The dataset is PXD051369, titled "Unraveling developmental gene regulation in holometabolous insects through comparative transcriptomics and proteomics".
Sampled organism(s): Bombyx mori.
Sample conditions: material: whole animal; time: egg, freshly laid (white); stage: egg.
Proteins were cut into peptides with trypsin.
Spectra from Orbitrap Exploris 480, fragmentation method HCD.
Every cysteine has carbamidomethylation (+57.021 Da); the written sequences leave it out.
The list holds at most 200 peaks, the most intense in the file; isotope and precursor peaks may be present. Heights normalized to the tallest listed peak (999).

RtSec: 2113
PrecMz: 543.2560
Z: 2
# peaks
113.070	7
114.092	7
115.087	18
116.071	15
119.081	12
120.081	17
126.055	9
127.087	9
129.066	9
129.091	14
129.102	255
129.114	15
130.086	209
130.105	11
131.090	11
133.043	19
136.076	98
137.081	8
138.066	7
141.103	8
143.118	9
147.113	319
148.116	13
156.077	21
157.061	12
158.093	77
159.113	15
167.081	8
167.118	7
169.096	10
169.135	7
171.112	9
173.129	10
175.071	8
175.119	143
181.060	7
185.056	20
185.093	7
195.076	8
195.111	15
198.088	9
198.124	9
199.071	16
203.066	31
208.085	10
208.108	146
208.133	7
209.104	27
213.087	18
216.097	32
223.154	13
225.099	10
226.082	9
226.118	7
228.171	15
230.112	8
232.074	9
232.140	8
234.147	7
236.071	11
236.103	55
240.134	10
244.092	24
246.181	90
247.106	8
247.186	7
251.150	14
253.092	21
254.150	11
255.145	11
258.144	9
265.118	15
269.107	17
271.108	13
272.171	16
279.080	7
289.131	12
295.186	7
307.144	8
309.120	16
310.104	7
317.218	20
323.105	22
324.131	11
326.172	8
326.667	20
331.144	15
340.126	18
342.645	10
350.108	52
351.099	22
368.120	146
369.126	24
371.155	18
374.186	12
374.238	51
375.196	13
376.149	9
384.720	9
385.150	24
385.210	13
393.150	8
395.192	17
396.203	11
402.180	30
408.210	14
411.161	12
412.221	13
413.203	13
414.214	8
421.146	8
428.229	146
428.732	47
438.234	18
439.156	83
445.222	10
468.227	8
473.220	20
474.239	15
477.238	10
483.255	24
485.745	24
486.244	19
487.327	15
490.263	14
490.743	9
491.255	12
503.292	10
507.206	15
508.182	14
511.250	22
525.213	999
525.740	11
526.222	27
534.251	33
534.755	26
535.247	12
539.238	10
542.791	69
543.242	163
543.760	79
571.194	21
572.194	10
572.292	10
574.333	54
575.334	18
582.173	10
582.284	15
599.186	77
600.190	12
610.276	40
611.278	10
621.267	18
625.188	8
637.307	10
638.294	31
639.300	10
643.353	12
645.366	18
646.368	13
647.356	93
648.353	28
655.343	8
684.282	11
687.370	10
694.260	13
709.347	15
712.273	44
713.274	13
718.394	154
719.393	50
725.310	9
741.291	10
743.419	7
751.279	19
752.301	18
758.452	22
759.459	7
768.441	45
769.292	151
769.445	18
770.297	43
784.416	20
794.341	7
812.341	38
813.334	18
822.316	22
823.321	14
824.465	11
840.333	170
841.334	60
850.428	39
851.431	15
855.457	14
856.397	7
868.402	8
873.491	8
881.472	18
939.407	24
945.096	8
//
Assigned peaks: 147.113 -> y1 +K, 246.181 -> y2 +V, 317.218 -> y3 +A, 374.238 -> y4 +G, 487.327 -> y5 +L, 647.356 -> y6 +C, 718.394 -> y7 +A, 855.457 -> y8 +H, 428.229 -> y8 2+, 485.745 -> y9 2+ +D, 368.120 -> b3 +N(deam)DH, 439.156 -> b4 +A, 599.186 -> b5 +C, 712.273 -> b6 +L, 769.292 -> b7 +G, 385.150 -> b7 2+, 840.333 -> b8 +A, 939.407 -> b9 +V, 129.102 -> y1-H2O, 130.086 -> y1-NH3, 228.171 -> y2-H2O, 350.108 -> b3-H2O, 351.099 -> b3-NH3, 421.146 -> b4-H2O, 694.260 -> b6-H2O, 751.279 -> b7-H2O, 376.149 -> b7-H2O 2+, 822.316 -> b8-H2O, 203.066 -> a2, 340.126 -> a3, 411.161 -> a4, 571.194 -> a5, 684.282 -> a6, 812.341 -> a8, 534.251 -> precursor-H2O 2+, 129.066 -> internal GA, 143.118 -> internal LG-CO, 171.112 -> internal LG, 209.104 -> internal HA, 225.099 -> internal DH-CO, 232.074 -> internal AC, 253.092 -> internal DH, 324.131 -> internal DHA, 331.144 -> internal CLG, 402.180 -> internal ACLG, 133.043 -> imm. C(cam), 130.105 -> y1-H2O iso1, 131.090 -> y1-NH3 iso1, 148.116 -> y1 iso1, 247.186 -> y2 iso1, 369.126 -> b3 iso1, 428.732 -> y8 2+ iso1, 486.244 -> y9 2+ iso1, 534.755 -> precursor-H2O 2+ iso1, 572.194 -> a5 iso1, 600.190 -> b5 iso1, 713.274 -> b6 iso1, 719.393 -> y7 iso1, 770.297 -> b7 iso1, 823.321 -> b8-H2O iso1, 841.334 -> b8 iso1
Top hit: N(deam)DHACLGAVK, 99%
Elemental formula: C44H72N14O16S
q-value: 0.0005
Neutral mass: 1084.497 Da